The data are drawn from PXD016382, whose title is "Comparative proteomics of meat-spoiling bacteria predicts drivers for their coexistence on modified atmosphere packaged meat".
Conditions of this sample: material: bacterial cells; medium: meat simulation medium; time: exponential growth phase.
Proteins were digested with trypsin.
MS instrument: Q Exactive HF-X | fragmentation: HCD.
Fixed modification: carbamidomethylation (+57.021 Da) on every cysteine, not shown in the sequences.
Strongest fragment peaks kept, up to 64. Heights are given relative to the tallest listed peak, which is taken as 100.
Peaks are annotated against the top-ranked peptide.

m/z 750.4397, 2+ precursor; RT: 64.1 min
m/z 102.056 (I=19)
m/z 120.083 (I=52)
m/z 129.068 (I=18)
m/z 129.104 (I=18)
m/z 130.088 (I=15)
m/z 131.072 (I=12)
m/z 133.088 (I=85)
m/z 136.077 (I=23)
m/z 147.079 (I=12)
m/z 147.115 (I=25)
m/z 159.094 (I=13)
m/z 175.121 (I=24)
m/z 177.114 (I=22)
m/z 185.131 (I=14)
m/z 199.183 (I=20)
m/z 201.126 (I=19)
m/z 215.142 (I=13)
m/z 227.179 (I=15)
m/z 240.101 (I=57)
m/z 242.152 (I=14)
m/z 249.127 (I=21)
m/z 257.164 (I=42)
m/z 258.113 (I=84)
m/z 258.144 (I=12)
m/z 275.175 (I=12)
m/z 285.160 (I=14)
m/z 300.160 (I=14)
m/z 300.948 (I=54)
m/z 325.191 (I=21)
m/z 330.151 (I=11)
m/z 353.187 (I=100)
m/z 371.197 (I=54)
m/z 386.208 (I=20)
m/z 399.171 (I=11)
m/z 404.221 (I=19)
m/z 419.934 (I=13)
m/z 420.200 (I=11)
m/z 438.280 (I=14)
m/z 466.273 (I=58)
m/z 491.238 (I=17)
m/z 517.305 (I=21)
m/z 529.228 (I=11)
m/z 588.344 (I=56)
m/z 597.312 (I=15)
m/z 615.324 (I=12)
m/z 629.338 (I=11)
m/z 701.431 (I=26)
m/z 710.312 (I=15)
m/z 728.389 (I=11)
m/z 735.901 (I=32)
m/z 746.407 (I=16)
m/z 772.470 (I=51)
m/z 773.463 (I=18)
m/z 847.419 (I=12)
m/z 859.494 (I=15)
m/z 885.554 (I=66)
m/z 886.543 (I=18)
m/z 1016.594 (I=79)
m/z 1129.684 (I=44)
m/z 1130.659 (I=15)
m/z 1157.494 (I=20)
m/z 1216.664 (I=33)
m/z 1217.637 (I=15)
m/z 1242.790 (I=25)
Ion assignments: 102.056 is a1, 129.104 is y1-H2O, 130.088 is y1-NH3, 147.115 is y1, 185.131 is int LA, 199.183 is int LL-CO, 227.179 is int LL, 240.101 is b2-H2O, 242.152 is int QL, 257.164 is y2-H2O, 258.113 is b2, 275.175 is y2, 353.187 is b3-H2O, 371.197 is b3, 386.208 is y3-H2O, 404.221 is y3, 466.273 is b4-H2O, 517.305 is y4, 588.344 is y5, 597.312 is b5-H2O, 615.324 is b5, 701.431 is y6, 772.470 is y7, 885.554 is y8, 1016.594 is y9, 1129.684 is y10
Putative IDs:
1. EQLLMLAIALEQK 0.99
Modified residues: none
Calculated mass: 1498.8429 Da
Mass error: +14.6 ppm
Share of listed intensity explained: 55%
Backbone bonds with an ion: 11 of 12
Observed mass: 1498.865 Da
Order taken from the database: E1-Q2